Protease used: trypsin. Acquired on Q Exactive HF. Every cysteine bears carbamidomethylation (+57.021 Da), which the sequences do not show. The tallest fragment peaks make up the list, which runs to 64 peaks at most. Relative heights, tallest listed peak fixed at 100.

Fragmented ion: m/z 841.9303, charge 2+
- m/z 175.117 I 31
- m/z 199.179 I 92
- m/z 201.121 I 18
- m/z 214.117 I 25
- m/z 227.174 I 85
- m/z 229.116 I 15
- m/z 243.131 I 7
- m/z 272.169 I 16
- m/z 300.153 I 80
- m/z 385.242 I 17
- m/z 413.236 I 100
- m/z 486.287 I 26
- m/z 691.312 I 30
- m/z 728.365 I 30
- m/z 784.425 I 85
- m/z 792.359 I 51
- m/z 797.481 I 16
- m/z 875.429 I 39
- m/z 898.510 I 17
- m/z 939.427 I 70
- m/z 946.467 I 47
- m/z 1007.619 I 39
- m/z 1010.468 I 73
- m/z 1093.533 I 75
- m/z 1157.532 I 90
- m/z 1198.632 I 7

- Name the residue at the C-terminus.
  Residue: arginine (R).

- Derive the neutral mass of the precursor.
  (m/z − 1.00728) × 2 = 1681.846 Da.

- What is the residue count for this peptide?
  15 residues long.

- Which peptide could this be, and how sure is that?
  1. IIADIFAFTSANM(ox)PR - very high

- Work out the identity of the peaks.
  y1 (175.12); a2 (199.18); DI-CO internal (201.12); b2 (227.17); DI internal (229.12); y2 (272.17); IAD internal (300.15); a4 (385.24); b4 (413.24); y6 (691.31); y7-CH4SO (728.37); y7 (792.36); y8-CH4SO (875.43); y8 (939.43); y9-CH4SO (946.47); y9 (1010.47); y10-CH4SO (1093.53); y10 (1157.53)

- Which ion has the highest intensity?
  What appears at m/z 413.236 is b4, namely the first 4 residues (IIAD), charge 1+.

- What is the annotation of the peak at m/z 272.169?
  That's y2 at m/z 272.169, in other words the last 2 residues (PR), charge 1+.

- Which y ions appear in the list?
  y1, y2, y6, y7, y8, y9 and y10.